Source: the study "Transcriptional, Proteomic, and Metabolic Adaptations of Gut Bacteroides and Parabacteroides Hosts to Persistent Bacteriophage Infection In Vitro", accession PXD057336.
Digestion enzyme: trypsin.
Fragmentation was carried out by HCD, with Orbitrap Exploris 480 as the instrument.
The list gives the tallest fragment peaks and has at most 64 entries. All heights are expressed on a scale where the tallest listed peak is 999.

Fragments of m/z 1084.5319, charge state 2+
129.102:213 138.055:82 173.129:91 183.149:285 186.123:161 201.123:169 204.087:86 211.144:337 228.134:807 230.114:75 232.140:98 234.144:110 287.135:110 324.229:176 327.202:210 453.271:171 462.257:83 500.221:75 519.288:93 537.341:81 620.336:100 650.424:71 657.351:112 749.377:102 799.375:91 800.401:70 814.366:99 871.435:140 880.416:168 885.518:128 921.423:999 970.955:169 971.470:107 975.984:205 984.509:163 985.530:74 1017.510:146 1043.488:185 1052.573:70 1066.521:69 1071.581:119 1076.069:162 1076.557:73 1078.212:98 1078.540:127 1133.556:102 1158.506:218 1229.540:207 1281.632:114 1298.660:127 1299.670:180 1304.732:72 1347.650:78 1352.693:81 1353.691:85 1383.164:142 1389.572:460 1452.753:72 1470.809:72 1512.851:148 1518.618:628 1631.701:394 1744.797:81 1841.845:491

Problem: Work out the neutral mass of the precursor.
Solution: Evaluating 2 × (m/z − 1.00728) gives 2167.049 Da.

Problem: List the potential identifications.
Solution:
1. LNVPIIEC(+57.02)ADYMETSSLGR - probable, 90%

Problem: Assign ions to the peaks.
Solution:
921.42,y16 2+
228.13,b2
1518.62,y13
1841.85,y16
1389.57,y12
1631.70,y14
211.14,int(PI)
183.15,int(PI-CO)
1158.51,y10
327.20,b3
1229.54,y11
1043.49,y9
324.23,int(PII)
453.27,int(PIIE)
970.96,y17 2+
201.12,int(SL)
880.42,y8
749.38,y7
620.34,y6
232.14,y2
519.29,y5
173.13,int(SL-CO)
537.34,b5
1744.80,y15
650.42,b6

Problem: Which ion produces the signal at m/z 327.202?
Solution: You are looking at b3 at m/z 327.202, which corresponds to the first 3 residues (LNV), charge 1+.

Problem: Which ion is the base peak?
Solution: m/z 921.423 is labelled y16 2+, which refers to the last 16 residues (PIIECADYMETSSLGR), charge 2+.

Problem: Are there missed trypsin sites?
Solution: Zero missed sites.